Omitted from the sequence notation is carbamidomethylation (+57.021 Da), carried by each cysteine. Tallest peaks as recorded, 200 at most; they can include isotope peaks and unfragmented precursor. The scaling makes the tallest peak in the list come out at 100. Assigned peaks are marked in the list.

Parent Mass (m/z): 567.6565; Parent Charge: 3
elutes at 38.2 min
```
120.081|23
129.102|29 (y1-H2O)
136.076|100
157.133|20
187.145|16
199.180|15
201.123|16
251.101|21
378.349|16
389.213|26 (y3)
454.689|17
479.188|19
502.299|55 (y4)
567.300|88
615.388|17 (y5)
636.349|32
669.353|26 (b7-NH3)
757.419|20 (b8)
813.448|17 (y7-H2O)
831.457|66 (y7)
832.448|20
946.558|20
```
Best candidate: QTGKTAVAIDTILNQK, probability 90%
Mods: none; Cleavages seen: 5 of 15; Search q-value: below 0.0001; Protein: ATP synthase subunit alpha (atpA, B8H5I2); Protein positions: 173-188; Neutral mass: 1699.948 Da; Order taken from the database: Q1-A8, D10-T11, N14-K16

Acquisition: Organism of origin: Caulobacter vibrioides. Conditions of this sample: strain: NA1000 derivative; material: cells; extract: anti-FLAG co-immunoprecipitation after formaldehyde crosslinking. Digestion enzyme: trypsin. Fragmentation: HCD; instrument: Q Exactive Plus.